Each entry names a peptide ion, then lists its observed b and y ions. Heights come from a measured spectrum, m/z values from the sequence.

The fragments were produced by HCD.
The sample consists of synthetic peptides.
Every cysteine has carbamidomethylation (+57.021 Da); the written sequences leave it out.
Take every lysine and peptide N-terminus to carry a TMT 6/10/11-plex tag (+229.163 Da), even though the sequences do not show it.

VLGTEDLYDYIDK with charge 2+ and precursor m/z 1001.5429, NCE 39
329.239 | 71 [b_1];
376.276 | 100 [y_1];
442.323 | 32 [b_2];
491.303 | 28 [y_2];
499.344 | 15 [b_3];
600.392 | 9 [b_4];
604.387 | 12 [y_3];
729.434 | 15 [b_5];
767.450 | 39 [y_4];
844.461 | 55 [b_6];
882.477 | 13 [y_5];
957.545 | 15 [b_7];
1045.540 | 11 [y_6];
1120.609 | 7 [b_8];
1158.624 | 13 [y_7];
1235.636 | 28 [b_9];
1273.651 | 6 [y_8];
1398.699 | 6 [b_10];
1402.694 | 3 [y_9];
1511.783 | 2 [b_11];
1560.763 | 5 [y_11];
1626.810 | 4 [b_12];
1673.847 | 3 [y_12]

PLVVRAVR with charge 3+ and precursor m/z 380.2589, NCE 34
175.119 | 54 [y_1];
251.166 | 2 [y_4²⁺];
274.187 | 7 [y_2];
300.701 | 5 [y_5²⁺];
327.223 | 7 [b_1];
345.224 | 34 [y_3];
350.235 | 5 [y_6²⁺];
397.776 | 25 [b_5²⁺];
406.777 | 9 [y_7²⁺];
433.295 | 16 [b_6²⁺];
440.307 | 100 [b_2];
482.829 | 25 [b_7²⁺];
501.326 | 4 [y_4];
539.375 | 54 [b_3];
600.394 | 3 [y_5];
638.444 | 6 [b_4];
699.462 | 2 [y_6];
812.547 | 2 [y_7]

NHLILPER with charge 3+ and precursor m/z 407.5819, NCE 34
175.119 | 32 [y_1];
201.111 | 4 [y_3²⁺];
241.140 | 35 [b_2²⁺];
297.682 | 25 [b_3²⁺];
304.162 | 3 [y_2];
344.213 | 38 [b_1];
354.224 | 4 [b_4²⁺];
401.214 | 51 [y_3];
481.272 | 100 [b_2];
514.298 | 39 [y_4];
594.356 | 14 [b_3];
627.382 | 31 [y_5];
707.440 | 2 [b_4];
740.466 | 3 [y_6]

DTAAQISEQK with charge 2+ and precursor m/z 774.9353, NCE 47
345.197 | 100 [b_1];
376.276 | 40 [y_1];
446.245 | 74 [b_2];
504.334 | 24 [y_2];
517.282 | 86 [b_3];
588.319 | 76 [b_4];
633.377 | 8 [y_3];
716.378 | 64 [b_5];
720.409 | 21 [y_4];
829.462 | 9 [b_6];
833.493 | 7 [y_5];
916.494 | 4 [b_7];
961.552 | 2 [y_6];
1032.589 | 2 [y_7];
1045.536 | 2 [b_8];
1103.626 | 1 [y_8]